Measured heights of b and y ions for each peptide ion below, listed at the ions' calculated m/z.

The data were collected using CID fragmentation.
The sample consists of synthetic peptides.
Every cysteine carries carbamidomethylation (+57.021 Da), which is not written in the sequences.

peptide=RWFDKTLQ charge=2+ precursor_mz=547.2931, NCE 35
260.160 270 y(2)
343.188 190 b(2)
361.208 50 y(3)
367.193 30 b(5)^2
376.203 20 y(6)^2
417.716 120 b(6)^2
469.243 100 y(7)^2
474.259 569 b(7)^2
489.303 470 y(4)
490.256 300 b(3)
604.330 60 y(5)
605.283 999 b(4)
733.378 719 b(5)
751.398 70 y(6)
834.426 220 b(6)
937.478 100 y(7)
947.510 959 b(7)

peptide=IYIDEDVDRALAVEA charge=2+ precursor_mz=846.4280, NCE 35
277.155 10 b(2)
389.203 70 y(4)
390.239 20 b(3)
505.266 10 b(4)
560.269 30 b(9)^2
573.324 30 y(6)
595.788 50 b(10)^2
634.308 10 b(5)
651.812 10 y(12)^2
652.330 220 b(11)^2
687.849 90 b(12)^2
708.354 40 y(13)^2
729.425 50 y(7)
737.383 50 b(13)^2
749.335 20 b(6)
789.886 20 y(14)^2
801.904 999 b(14)^2
943.521 10 y(9)
963.431 30 b(8)
1058.548 20 y(10)
1119.532 80 b(9)
1187.590 20 y(11)
1190.569 30 b(10)
1302.617 70 y(12)
1303.653 370 b(11)
1415.701 20 y(13)

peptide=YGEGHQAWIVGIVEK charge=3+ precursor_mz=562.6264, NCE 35
221.092 40 b(2)
244.658 10 y(4)^2
272.611 20 b(5)^2
273.168 10 y(5)^2
276.155 20 y(2)
322.703 90 y(6)^2
336.640 50 b(6)^2
350.135 40 b(3)
372.159 50 b(7)^2
375.224 70 y(3)
379.245 80 y(7)^2
407.156 50 b(4)
465.199 490 b(8)^2
472.284 80 y(8)^2
488.308 130 y(4)
507.803 450 y(9)^2
521.741 699 b(9)^2
544.215 330 b(5)
545.329 999 y(5)
571.275 80 b(10)^2
571.832 30 y(10)^2
599.786 40 b(11)^2
640.362 30 y(11)^2
644.398 969 y(6)
656.328 40 b(12)^2
668.872 40 y(12)^2
672.274 30 b(6)
705.862 40 b(13)^2
733.394 150 y(13)^2
743.311 140 b(7)
757.482 410 y(7)
761.904 180 y(14)^2
770.383 60 b(14)^2
929.390 230 b(8)
943.561 40 y(8)
1042.474 130 b(9)

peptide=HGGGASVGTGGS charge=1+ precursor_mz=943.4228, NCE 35
378.162 90 y(5)
380.168 110 b(5)
467.200 60 b(6)
477.230 150 y(6)
564.262 230 y(7)
566.268 999 b(7)
724.337 410 b(9)
749.342 809 y(10)
781.359 639 b(10)
806.364 140 y(11)
838.380 380 b(11)

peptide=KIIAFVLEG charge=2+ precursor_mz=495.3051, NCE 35
205.082 151 y(2)
242.186 58 b(2)
287.192 35 b(5)^2
318.166 151 y(3)
336.726 23 b(6)^2
355.270 186 b(3)
393.268 163 b(7)^2
417.234 732 y(4)
426.307 209 b(4)
457.789 999 b(8)^2
564.303 105 y(5)
573.376 848 b(5)
635.340 174 y(6)
672.444 244 b(6)
748.424 35 y(7)
785.528 349 b(7)
861.508 46 y(8)

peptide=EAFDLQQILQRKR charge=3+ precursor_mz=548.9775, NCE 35
175.119 20 y(1)
294.190 30 y(4)^2
350.732 130 y(5)^2
407.275 130 y(6)^2
463.182 50 b(4)
471.304 470 y(7)^2
535.333 999 y(8)^2
591.875 599 y(9)^2
649.389 500 y(10)^2
722.923 380 y(11)^2
735.907 20 b(12)^2

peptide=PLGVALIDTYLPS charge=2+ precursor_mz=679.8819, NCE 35
203.103 180 y(2)
316.187 50 y(3)
438.271 10 b(5)
551.355 120 b(6)
580.298 40 y(5)
664.439 240 b(7)
695.325 90 y(6)
779.466 60 b(8)
808.409 90 y(7)
880.514 20 b(9)
921.493 10 y(8)
992.530 10 y(9)
1043.577 110 b(10)
1156.661 999 b(11)

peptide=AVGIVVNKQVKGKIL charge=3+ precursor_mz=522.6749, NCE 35
171.113 75 b(2)
228.134 75 b(3)
341.218 75 b(4)
430.302 50 y(4)
440.287 50 b(5)
455.279 75 b(9)^2
457.313 150 y(8)^2
504.814 250 b(10)^2
514.335 225 y(9)^2
539.355 25 b(6)
558.397 50 y(5)
563.869 300 y(10)^2
597.372 75 b(12)^2
613.403 899 y(11)^2
653.398 250 b(7)
657.466 50 y(6)
661.419 100 b(13)^2
669.945 175 y(12)^2
698.456 999 y(13)^2
717.961 475 b(14)^2
785.524 25 y(7)
913.619 25 y(8)

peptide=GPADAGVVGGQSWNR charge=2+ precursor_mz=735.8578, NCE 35
289.162 38 y(2)
341.146 154 b(4)
412.183 51 b(5)
452.225 13 y(8)^2
469.204 51 b(6)
475.241 77 y(3)
501.759 13 y(9)^2
562.273 179 y(4)
568.273 205 b(7)
623.302 38 y(12)^2
667.341 359 b(8)
690.332 64 y(5)
707.347 38 y(14)^2
724.362 102 b(9)
747.353 230 y(6)
781.384 51 b(10)
804.375 999 y(7)
903.443 948 y(8)
909.442 102 b(11)
996.474 38 b(12)
1002.512 102 y(9)
1059.533 307 y(10)
1130.570 154 y(11)
1182.554 26 b(13)
1245.597 51 y(12)
1296.597 64 b(14)
1316.634 13 y(13)

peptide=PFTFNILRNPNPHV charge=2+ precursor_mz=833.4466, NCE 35
255.145 40 y(2)
346.176 20 b(3)
352.198 310 y(3)
466.241 20 y(4)
493.245 10 b(4)
552.303 20 b(9)^2
563.294 180 y(5)
587.328 20 y(10)^2
600.830 20 b(10)^2
607.287 60 b(5)
657.851 150 b(11)^2
660.862 80 y(11)^2
677.337 130 y(6)
706.378 160 b(12)^2
711.386 160 y(12)^2
720.372 120 b(6)
774.907 999 b(13)^2
784.920 90 y(13)^2
946.522 330 y(8)
989.557 210 b(8)
1059.606 100 y(9)
1103.600 350 b(9)
1173.649 100 y(10)
1200.652 40 b(10)
1314.695 759 b(11)
1320.717 30 y(11)
1411.748 10 b(12)
1421.765 20 y(12)

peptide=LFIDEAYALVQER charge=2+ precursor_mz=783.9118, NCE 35
261.160 90 b(2)
304.162 110 y(2)
358.208 30 y(6)^2
374.244 40 b(3)
432.220 719 y(3)
489.271 80 b(4)
531.289 999 y(4)
618.313 130 b(5)
644.373 609 y(5)
653.836 100 y(11)^2
689.350 320 b(6)
715.410 669 y(6)
727.370 70 y(12)^2
852.414 330 b(7)
878.473 699 y(7)
923.451 470 b(8)
949.510 350 y(8)
1036.535 549 b(9)
1078.553 130 y(9)
1135.603 490 b(10)
1193.580 240 y(10)
1263.662 100 b(11)
1306.664 160 y(11)
1392.705 50 b(12)

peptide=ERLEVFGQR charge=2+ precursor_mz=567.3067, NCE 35
175.119 50 y(1)
286.151 70 b(2)
360.199 80 y(3)
399.235 30 b(3)
502.785 999 y(8)^2
507.267 170 y(4)
528.278 170 b(4)
606.336 230 y(5)
627.346 90 b(5)
735.378 100 y(6)
774.414 100 b(6)
831.436 50 b(7)
848.462 240 y(7)
959.495 130 b(8)